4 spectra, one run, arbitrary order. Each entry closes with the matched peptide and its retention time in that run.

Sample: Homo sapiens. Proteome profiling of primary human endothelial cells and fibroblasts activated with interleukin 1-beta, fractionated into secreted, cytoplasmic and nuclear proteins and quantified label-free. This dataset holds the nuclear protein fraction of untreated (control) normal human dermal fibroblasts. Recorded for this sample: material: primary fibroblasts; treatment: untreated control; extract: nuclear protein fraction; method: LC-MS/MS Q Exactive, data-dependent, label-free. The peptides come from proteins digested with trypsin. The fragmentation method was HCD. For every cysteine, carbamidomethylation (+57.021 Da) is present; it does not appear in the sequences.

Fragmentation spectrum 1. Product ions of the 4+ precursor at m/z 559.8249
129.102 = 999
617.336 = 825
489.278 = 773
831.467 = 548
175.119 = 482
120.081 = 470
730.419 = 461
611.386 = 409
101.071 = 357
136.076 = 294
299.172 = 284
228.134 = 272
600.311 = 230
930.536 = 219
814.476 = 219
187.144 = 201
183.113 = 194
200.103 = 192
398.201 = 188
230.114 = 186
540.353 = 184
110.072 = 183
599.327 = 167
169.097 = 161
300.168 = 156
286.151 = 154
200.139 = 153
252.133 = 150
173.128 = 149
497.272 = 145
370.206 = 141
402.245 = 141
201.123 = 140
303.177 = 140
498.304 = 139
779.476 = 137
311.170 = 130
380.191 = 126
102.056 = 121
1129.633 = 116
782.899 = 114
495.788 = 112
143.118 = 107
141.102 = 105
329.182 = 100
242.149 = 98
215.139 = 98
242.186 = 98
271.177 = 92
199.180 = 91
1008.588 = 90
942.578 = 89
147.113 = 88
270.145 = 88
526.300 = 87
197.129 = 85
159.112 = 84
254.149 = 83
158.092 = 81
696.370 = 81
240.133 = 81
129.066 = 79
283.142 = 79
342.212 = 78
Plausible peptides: {"LKAGVAAPATQVAQVTLQSVQR": "very strong, 99%"}
Fragment matches: y1+ at 175.119; y2+ at 303.177; y3+ at 402.245; y4+ at 489.278; y5+ at 617.336; y6+ at 730.419; y7+ at 831.467; y8+ at 930.536; y10+ at 1129.633; b2+ at 242.186; b6+ at 540.353; b7+ at 611.386; b9+ at 779.476; b11+ at 1008.588; y1-NH3+ at 158.092; y2-NH3+ at 286.151; y5-H2O+ at 599.327; y5-NH3+ at 600.311; y5-H2O++ at 300.168; b11-H2O++ at 495.788; internal AG at 129.066; internal AP-CO at 141.102; internal AP at 169.097; internal VT-CO at 173.128; internal VT-H2O at 183.113; internal TL-CO at 187.144; internal TL-H2O at 197.129; internal AQ at 200.103; internal KA at 200.139; internal VT at 201.123; internal TL at 215.139; internal QV at 228.134; internal TQ at 230.114; internal AAP at 240.133; internal LQ at 242.149; internal PAT-H2O at 252.133; internal PAT at 270.145; internal QVA at 299.172; internal AAPA at 311.170; internal TQV at 329.182; internal PATQ at 398.201; internal PATQV at 497.272; immonium Q at 101.071
Retention time: 113.7 min

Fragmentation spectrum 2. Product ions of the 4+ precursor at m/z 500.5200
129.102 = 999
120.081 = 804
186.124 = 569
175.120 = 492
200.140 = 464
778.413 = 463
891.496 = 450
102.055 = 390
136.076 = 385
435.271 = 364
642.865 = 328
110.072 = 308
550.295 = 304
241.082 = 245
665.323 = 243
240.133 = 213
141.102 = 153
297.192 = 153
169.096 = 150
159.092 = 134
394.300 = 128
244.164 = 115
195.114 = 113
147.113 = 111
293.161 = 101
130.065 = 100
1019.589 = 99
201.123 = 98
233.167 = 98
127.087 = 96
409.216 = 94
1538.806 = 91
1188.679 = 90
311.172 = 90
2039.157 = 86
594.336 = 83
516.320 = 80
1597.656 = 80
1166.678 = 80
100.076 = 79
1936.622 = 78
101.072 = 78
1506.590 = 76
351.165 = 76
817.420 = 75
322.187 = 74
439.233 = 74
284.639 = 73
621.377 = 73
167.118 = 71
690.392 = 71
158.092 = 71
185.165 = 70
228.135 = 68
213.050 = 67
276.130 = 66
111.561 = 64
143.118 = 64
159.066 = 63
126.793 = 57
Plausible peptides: {"EKAQEEPPAKLLDDLFR": "very strong, 99%"}
Fragment matches: y1+ at 175.120; y2+ at 322.187; y3+ at 435.271; y4+ at 550.295; y5+ at 665.323; y6+ at 778.413; y7+ at 891.496; y8+ at 1019.589; y10++ at 594.336; y11++ at 642.865; y1-NH3+ at 158.092; b2-H2O+ at 240.133; b3-H2O+ at 311.172; b4-H2O+ at 439.233; b5-H2O++ at 284.639; a1+ at 102.055; internal PA-CO at 141.102; internal PP-CO at 167.118; internal PA at 169.096; internal PP at 195.114; internal KA at 200.140; internal PAK at 297.192; immonium Q at 101.072; immonium F at 120.081
Retention time: 152.1 min

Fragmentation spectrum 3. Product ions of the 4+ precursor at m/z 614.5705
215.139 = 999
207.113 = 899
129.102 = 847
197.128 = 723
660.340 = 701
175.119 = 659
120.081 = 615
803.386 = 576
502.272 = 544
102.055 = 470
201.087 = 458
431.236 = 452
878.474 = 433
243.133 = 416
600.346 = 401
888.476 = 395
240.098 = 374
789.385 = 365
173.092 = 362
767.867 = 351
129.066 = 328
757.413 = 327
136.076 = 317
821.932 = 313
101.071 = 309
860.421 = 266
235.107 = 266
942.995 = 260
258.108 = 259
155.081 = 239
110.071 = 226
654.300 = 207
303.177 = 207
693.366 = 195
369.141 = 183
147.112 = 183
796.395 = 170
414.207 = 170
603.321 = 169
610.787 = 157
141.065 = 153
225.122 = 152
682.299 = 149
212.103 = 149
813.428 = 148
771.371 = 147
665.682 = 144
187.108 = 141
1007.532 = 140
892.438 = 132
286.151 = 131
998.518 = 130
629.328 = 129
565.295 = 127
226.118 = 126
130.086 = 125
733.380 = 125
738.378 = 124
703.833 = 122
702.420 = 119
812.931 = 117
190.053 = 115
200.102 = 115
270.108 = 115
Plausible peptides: {"ELAEQELEKQRQLAEGTAQQR": "very strong, 99%"}
Fragment matches: y1+ at 175.119; y2+ at 303.177; y3+ at 431.236; y4+ at 502.272; y5+ at 603.321; y6+ at 660.340; y7+ at 789.385; y8+ at 860.421; y12++ at 693.366; y13++ at 757.413; y14++ at 821.932; y15++ at 878.474; y16++ at 942.995; y19+++ at 738.378; b2+ at 243.133; y2-NH3+ at 286.151; y3-NH3+ at 414.207; y7-H2O+ at 771.371; y14-H2O++ at 812.931; y17-NH3++ at 998.518; b2-H2O+ at 225.122; b6-H2O+ at 682.299; a1+ at 102.055; a2+ at 215.139; internal TA-H2O at 155.081; internal TA at 173.092; internal AQ at 200.102; internal AE at 201.087; internal EQ-H2O at 240.098; internal EQ at 258.108; immonium Q at 101.071; y14-H2O++ iso1 at 813.428
Retention time: 60.8 min

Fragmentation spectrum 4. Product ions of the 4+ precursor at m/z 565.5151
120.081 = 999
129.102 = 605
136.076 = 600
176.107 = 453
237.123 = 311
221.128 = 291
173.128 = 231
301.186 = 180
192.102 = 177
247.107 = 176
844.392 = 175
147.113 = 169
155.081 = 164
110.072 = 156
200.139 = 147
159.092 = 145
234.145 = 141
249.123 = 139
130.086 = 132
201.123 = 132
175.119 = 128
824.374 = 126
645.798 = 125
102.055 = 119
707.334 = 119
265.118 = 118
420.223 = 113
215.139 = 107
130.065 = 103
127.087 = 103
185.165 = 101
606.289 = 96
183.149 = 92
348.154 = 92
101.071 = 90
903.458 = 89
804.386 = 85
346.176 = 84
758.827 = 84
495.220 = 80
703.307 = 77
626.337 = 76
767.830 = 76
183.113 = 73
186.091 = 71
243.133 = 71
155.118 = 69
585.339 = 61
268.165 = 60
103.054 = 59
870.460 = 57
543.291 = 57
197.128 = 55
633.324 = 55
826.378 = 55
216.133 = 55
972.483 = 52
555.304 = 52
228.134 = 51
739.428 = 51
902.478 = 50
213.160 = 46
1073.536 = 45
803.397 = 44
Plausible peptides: {"FTYTVLEDGCTKHTGEWSK": "very strong, 99%"}
Fragment matches: y1+ at 147.113; y2+ at 234.145; y3+ at 420.223; y5+ at 606.289; y6+ at 707.334; y7+ at 844.392; y8+ at 972.483; y9+ at 1073.536; y11++ at 645.798; y12++ at 703.307; y13++ at 767.830; y14++ at 824.374; b2+ at 249.123; y1-H2O+ at 129.102; y1-NH3+ at 130.086; y2-H2O+ at 216.133; y7-H2O+ at 826.378; y13-H2O++ at 758.827; b4-H2O+ at 495.220; a2+ at 221.128; internal TV-CO at 173.128; internal TV-H2O at 183.113; internal VL-CO at 185.165; internal TV at 201.123; internal VL at 213.160; internal LE-CO at 215.139; internal TY-CO at 237.123; internal LE at 243.133; internal TY-H2O at 247.107; internal TY at 265.118; immonium E at 102.055; immonium H at 110.072; immonium F at 120.081; immonium Y at 136.076; immonium W at 159.092
Retention time: 71.6 min